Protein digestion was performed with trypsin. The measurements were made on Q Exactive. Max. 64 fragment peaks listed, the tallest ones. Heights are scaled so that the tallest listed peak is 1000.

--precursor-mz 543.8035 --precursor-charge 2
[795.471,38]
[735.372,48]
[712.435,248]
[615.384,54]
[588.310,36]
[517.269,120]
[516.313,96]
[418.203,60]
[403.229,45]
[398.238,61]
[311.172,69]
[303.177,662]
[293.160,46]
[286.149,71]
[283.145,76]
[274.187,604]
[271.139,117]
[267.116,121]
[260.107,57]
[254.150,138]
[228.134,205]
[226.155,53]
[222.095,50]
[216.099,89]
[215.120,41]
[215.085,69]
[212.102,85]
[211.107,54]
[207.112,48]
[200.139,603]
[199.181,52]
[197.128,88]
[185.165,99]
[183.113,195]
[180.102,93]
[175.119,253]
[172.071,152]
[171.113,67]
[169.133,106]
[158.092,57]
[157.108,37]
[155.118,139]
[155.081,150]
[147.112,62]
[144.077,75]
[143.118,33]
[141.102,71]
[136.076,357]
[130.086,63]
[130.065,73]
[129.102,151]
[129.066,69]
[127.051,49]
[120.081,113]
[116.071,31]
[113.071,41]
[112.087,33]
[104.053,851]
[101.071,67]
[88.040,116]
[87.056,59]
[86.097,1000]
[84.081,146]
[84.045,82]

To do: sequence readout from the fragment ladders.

Since the precursor at m/z 543.8035 has charge 2+, its neutral mass is 1085.592 Da.

Here is the y series, read from the C-terminus and starting from water plus a proton (19.018):
y1 175.119: +156.101 = R
y2 274.187: +99.068 = V
y3 403.229: +129.042 = E
y4 516.313: +113.084 = L/I
y5 615.384: +99.071 = V
y6 712.435: +97.051 = P
What is left from the last y ion to MH+: 374.16 = residues not identified by this step

Reading, N- to C-terminus: [gap 374.16]PVLEVR (unresolved stretches are given as masses). Read L as L or I.

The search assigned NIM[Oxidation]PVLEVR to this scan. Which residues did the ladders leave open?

The gap of 374.16 is NIM[Oxidation], calculated 374.162.
Total: 1085.590 Da calculated, 1085.592 Da from the precursor.

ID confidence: 99%
Explained peaks:
84.045  immonium E-H2O
86.097  immonium L/I
87.056  a1
104.053  immonium M
112.087  immonium R-NH3
157.108  y1-H2O
158.092  y1-NH3
169.133  int. PV-CO
175.119  y1
197.128  int. PV
200.139  a2
211.107  b2-NH3
228.134  b2
274.187  y2
311.172  b3-CH4SO
403.229  y3
516.313  y4
615.384  y5
712.435  y6
795.471  y7-CH4SO